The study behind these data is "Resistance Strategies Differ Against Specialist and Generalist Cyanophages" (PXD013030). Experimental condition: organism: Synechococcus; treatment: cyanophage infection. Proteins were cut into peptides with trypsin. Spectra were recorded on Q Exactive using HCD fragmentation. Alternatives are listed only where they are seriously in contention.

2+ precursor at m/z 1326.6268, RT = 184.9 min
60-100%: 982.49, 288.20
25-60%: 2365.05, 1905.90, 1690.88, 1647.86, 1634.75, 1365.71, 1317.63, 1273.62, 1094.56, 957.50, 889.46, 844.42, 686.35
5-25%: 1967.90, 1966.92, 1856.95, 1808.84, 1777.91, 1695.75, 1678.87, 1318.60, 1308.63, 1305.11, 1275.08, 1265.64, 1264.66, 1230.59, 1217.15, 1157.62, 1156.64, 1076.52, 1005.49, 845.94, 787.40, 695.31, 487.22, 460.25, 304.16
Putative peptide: [Gln->pyro-Glu]-QVEFSDGESPEVTGLHLGTPEGDIR
Certainty: 99%
Modified residues: cyclisation to pyroglutamate on the N-terminus
Chemical formula: C114H174N30O43
Mass error: +1.5 ppm
Share of listed intensity explained: 60%
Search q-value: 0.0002
Neutral mass: 2651.239 Da
Residues the ladder does not order: Q1-F4, S5-D6, G7-E8, P10-V12, G14-L15, P20-E21, G22-D23, I24-R25
Interpreted peaks: {"y2": 288.20, "y4": 460.25, "y6": 686.35, "y7": 787.40, "y8": 844.42, "y9": 957.50, "y10": 1094.56, "y12": 1264.66, "y13": 1365.71, "y16": 1690.88, "y16 2+": 845.94, "y17": 1777.91, "y17 2+": 889.46, "y19 2+": 982.49, "b4": 487.22, "b16": 1695.75, "b17": 1808.84, "b23": 2365.05, "precursor-H2O 2+": 1317.63}